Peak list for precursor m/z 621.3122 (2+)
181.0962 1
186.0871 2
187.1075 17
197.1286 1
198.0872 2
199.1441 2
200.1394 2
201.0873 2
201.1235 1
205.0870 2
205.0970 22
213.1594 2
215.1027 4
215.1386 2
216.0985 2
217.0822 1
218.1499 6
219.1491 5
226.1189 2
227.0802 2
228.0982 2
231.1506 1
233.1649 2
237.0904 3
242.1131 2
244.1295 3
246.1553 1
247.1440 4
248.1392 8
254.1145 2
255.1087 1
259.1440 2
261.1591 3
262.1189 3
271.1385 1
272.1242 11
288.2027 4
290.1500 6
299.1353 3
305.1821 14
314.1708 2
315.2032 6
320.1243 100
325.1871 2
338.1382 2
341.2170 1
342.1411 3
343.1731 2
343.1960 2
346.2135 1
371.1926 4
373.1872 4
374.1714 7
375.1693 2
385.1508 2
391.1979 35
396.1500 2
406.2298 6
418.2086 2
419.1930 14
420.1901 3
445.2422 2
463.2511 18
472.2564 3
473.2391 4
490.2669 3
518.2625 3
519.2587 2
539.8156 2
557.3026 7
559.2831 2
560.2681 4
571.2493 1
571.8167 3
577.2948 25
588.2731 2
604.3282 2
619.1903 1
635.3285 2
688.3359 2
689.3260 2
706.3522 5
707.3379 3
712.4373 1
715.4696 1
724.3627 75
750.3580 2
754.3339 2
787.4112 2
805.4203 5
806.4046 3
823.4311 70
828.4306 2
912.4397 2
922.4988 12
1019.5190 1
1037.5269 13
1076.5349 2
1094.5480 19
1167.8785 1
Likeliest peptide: FGDVVFNGTSAK (high)
Molecular formula: C56H84N14O18
Calculated mass: 1240.6088 Da
Mass error: +0.8 ppm
Bonds covered: 10 of 11
Organism: Chlorobaculum tepidum
Measured neutral mass: 1240.610 Da
Order not shown by the fragments: A11-K12
Explained peaks: 320.1243 is b3, 724.3627 is y7, 823.4311 is y8, 391.1979 is a4, 577.2948 is y6, 205.0970 is b2, 1094.5480 is y11, 463.2511 is y5, 187.1075 is int. DV-CO, 305.1821 is y3, 419.1930 is b4, 1037.5269 is y10, 922.4988 is y9, 272.1242 is int. GDV, 218.1499 is y2, 406.2298 is y4, 805.4203 is y8-H2O, 219.1491 is int. VF-CO, 706.3522 is y7-H2O, 247.1440 is int. VF, 215.1027 is int. DV, 371.1926 is int. GDVV, 560.2681 is y6-NH3, 518.2625 is b5, 490.2669 is a5, 262.1189 is int. FN, 806.4046 is y8-NH3, 420.1901 is int. FNGT, 707.3379 is y7-NH3, 1076.5349 is y11-H2O, 199.1441 is int. VV, 200.1394 is y2-H2O, 559.2831 is y6-H2O, 314.1708 is int. DVV, 445.2422 is y5-H2O, 418.2086 is int. VFNG, 346.2135 is int. VVF, 1019.5190 is y10-H2O, 201.1235 is y2-NH3

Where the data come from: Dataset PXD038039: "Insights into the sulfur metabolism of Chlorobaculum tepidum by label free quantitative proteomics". The material is from Chlorobaculum tepidum TLS. For digestion, trypsin was used. Fragmentation mode: HCD.